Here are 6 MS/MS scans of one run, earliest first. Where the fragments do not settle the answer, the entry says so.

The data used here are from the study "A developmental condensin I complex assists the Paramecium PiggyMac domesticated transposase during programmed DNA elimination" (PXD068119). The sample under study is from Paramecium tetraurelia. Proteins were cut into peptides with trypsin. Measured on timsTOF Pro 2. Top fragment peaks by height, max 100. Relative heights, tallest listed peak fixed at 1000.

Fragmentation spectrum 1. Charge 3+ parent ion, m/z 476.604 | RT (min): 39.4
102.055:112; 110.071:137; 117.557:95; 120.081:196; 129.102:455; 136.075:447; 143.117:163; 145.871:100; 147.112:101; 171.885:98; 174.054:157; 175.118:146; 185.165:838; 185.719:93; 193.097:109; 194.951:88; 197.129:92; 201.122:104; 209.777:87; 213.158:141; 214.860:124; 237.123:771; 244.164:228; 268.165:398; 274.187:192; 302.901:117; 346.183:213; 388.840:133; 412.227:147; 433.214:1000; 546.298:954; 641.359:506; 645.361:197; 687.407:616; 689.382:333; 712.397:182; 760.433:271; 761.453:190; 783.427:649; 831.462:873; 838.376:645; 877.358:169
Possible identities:
* NKDLVAAAVLSGNR, probability 98%
PTMs: none
Backbone bonds with an ion: 7 of 13
Assigned peaks: 175.118 y1 | 346.183 y3 | 433.214 y4 | 546.298 y5 | 645.361 y6 | 641.359 b6 | 712.397 b7 | 783.427 b8

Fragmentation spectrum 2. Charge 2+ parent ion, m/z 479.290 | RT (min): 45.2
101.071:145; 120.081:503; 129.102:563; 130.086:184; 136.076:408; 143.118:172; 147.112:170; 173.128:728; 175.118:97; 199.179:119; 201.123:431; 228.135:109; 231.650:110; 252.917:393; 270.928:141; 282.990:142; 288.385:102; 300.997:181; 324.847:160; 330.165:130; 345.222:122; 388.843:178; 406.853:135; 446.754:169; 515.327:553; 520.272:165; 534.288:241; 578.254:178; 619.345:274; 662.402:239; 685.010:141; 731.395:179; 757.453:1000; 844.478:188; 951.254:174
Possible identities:
* ISELLVQR, probability 70%
* SIIELINR, probability 5%
* other, probability 25%
Another sequence also explains some of the peaks.
Assigned peaks, assuming the first: 175.118 y1 | 515.327 y4 | 757.453 y6 | 844.478 y7 | 201.123 b2 | 330.165 b3 | 173.128 a2 | 101.071 imm. Q

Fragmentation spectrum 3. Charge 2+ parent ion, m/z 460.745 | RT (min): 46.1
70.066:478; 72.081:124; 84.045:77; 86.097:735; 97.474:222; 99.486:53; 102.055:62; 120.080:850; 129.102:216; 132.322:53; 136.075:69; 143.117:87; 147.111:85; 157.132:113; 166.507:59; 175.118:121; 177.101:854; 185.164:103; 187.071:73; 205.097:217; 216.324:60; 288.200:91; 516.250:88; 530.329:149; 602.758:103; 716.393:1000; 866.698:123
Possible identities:
* GFGEEILR, probability 70%
* other, probability 30%
Assigned peaks: 175.118 y1 | 288.200 y2 | 530.329 y4 | 716.393 y6 | 205.097 b2 | 177.101 a2 | 187.071 int GE | 84.045 imm. E-H2O | 86.097 imm. L/I | 102.055 imm. E | 120.080 imm. F

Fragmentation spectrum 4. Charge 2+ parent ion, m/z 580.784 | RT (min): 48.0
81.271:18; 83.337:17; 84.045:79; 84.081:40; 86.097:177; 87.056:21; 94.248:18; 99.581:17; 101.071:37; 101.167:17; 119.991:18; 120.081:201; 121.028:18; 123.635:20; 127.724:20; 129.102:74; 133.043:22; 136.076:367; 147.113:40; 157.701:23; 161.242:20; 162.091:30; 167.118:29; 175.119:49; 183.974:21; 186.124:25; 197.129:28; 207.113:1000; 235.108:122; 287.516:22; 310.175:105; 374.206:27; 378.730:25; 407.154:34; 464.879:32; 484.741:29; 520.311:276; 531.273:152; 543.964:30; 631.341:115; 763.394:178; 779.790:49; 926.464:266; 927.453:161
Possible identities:
* SFYDQPLYK, probability 70%
* other, probability 30%
Assigned peaks: 147.113 y1 | 310.175 y2 | 520.311 y4 | 763.394 y6 | 926.464 y7 | 235.108 b2 | 129.102 y1-H2O | 631.341 y5-NH3 | 207.113 a2 | 374.206 int PLY | 407.154 int YDQ | 84.045 imm. Q-NH3 | 84.081 imm. K-NH3 | 86.097 imm. L/I | 101.071 imm. Q | 120.081 imm. F | 136.076 imm. Y

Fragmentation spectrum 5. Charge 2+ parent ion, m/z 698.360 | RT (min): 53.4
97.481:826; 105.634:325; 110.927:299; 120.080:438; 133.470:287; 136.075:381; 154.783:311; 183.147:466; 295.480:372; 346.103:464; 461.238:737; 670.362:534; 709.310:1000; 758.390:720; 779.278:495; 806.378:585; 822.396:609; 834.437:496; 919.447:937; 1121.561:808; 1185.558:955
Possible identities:
* LPSYLLC[Carbamidomethyl]QM[Oxidation]VR, probability 80%
* other, probability 20%
Assigned peaks: 709.310 y5 | 822.396 y6 | 1185.558 y9 | 461.238 b4 | 183.147 a2 | 136.075 imm. Y

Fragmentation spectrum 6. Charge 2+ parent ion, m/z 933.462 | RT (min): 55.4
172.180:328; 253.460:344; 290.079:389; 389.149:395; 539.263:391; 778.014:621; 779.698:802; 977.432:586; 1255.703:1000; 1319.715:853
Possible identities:
* EC[Carbamidomethyl]VGTPIYM[Oxidation]SPQILNK, probability 25%
* other, probability 75%
Assigned peaks: 1319.715 y11 | 290.079 b2 | 389.149 b3 | 1255.703 y11-CH4SO